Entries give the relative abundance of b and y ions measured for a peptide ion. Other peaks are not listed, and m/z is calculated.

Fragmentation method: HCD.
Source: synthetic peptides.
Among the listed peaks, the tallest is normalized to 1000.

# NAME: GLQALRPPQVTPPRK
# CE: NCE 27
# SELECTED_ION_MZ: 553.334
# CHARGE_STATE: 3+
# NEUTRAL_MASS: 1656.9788
# mass/charge	RA	ion
1019.600	20	y9
961.558	10	b9
744.444	540	y13++
736.446	100	b7
697.436	40	y6
680.415	1000	y12++
644.896	420	y11++
639.394	60	b6
598.367	70	y5
588.354	160	y10++
581.341	20	b11++
530.817	20	b10++
510.303	120	y9++
497.319	100	y4
483.293	20	b5
481.283	10	b9++
370.208	70	b4
299.687	20	y5++
299.171	150	b3
249.163	20	y4++
171.113	130	b2

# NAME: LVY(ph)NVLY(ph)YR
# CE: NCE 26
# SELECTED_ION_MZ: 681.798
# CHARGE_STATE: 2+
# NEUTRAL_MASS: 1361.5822
# mass/charge	RA	ion
1150.437	1000	y7
907.407	310	y6
793.364	180	y5
694.296	810	y4
669.301	280	b5
625.256	210	y8++
581.212	440	y3
575.722	50	y7++
570.232	200	b4
456.189	260	b3
338.182	220	y2
213.160	270	b2
175.119	200	y1

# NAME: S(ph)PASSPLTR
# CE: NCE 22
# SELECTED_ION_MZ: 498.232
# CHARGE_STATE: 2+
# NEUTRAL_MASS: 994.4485
# mass/charge	RA	ion
828.457	20	y8
731.405	210	y7
660.367	1000	y6
573.336	240	y5
486.303	180	y4
423.128	50	b4
414.732	260	y8++
336.096	150	b3
276.167	10	y2
265.058	80	b2
175.119	20	y1

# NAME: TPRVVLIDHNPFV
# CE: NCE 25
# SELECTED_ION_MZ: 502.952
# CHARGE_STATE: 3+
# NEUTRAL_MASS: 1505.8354
# mass/charge	RA	ion
894.541	10	b8
841.420	10	y7
728.336	10	y6
695.385	260	b12++
666.430	60	b6
621.851	380	b11++
573.325	1000	b10++
553.346	70	b5
516.303	60	b9++
362.207	20	y3
333.719	30	b6++
277.176	20	b5++
265.155	20	y2
118.086	140	y1

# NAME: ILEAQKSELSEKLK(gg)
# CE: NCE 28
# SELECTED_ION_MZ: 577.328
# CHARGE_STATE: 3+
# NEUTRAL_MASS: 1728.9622
# mass/charge	RA	ion
1175.663	30	y9
1047.568	80	y8
1012.567	10	b9
960.536	30	y7
899.483	50	b8
831.493	50	y6
808.946	450	y13++
752.404	1000	y12++
735.414	10	b13++
718.409	160	y5
687.883	220	y11++
678.872	20	b12++
652.364	50	y10++
631.377	70	y4
588.335	60	y9++
555.314	10	b5
502.335	50	y3
450.245	10	b8++
427.255	10	b4
374.240	60	y2
359.708	10	y5++
356.218	30	b3
261.156	70	y1
227.175	200	b2

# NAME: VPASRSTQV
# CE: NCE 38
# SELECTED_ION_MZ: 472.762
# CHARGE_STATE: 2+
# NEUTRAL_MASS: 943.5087
# mass/charge	RA	ion
845.448	570	y8
827.437	40	b8
748.395	1000	y7
699.378	20	b7
677.358	390	y6
590.326	30	y5
423.227	170	y8++
414.222	30	b8++
246.145	20	y2
197.128	60	b2
118.086	80	y1

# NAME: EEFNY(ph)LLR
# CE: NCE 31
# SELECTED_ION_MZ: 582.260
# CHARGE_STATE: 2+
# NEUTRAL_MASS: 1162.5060
# mass/charge	RA	ion
1034.471	20	y7
905.428	840	y6
758.360	1000	y5
644.317	640	y4
453.218	400	y6++
401.287	380	y3
379.683	80	y5++
288.203	340	y2
259.092	240	b2
175.119	420	y1

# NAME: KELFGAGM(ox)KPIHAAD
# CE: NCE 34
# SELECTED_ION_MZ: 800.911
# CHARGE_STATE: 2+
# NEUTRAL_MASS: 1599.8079
# mass/charge	RA	ion
1343.678	55	y13
1230.594	164	y12
1188.645	55	b11
1083.525	342	y11
1026.504	164	y10
978.508	96	b9
955.467	260	y9
898.445	41	y8
850.413	41	b8
751.410	315	y7
736.864	27	y14++
734.392	123	b14++
703.377	68	b7
698.874	192	b13++
672.342	110	y13++
663.355	219	b12++
646.356	233	b6
623.315	808	y6
615.800	82	y12++
575.319	82	b5
542.266	68	y11++
518.297	274	b4
513.755	41	y10++
478.237	55	y9++
413.178	1000	y4
371.229	616	b3
258.145	438	b2
134.045	27	y1

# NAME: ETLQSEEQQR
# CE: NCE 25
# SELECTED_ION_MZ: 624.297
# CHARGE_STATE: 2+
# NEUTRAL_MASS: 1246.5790
# mass/charge	RA	ion
1017.496	130	y8
904.412	370	y7
817.357	10	b7
776.353	1000	y6
689.321	250	y5
688.315	20	b6
560.279	240	y4
559.775	30	y9++
559.272	30	b5
509.252	240	y8++
472.240	80	b4
452.710	140	y7++
431.236	130	y3
344.182	50	b3
303.178	90	y2
231.098	110	b2
175.119	80	y1

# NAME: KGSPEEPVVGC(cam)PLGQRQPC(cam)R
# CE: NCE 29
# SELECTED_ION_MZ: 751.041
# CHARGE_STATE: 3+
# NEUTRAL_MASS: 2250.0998
# mass/charge	RA	ion
1140.535	10	b11
1062.010	370	y19++
1039.001	20	b19++
1033.499	120	y18++
989.983	560	y17++
941.457	130	y16++
923.483	20	b9
910.460	10	b17++
876.935	220	y15++
846.430	10	b16++
824.415	50	b8
812.414	1000	y14++
763.888	40	y13++
714.353	80	y12++
664.819	120	y11++
636.308	30	y10++
628.294	130	b6
560.261	30	y4
556.293	40	y9++
499.251	40	b5
432.202	50	y3
273.156	180	b3
186.124	80	b2
175.119	70	y1

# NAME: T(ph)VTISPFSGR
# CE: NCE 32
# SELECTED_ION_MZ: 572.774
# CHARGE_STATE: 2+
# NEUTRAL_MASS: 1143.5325
# mass/charge	RA	ion
963.526	20	y9
864.457	220	y8
763.410	180	y7
650.326	1000	y6
563.294	490	y5
382.137	20	b3
325.666	10	y6++
319.172	30	y3
282.150	40	y5++
281.090	40	b2
232.140	20	y2
175.119	30	y1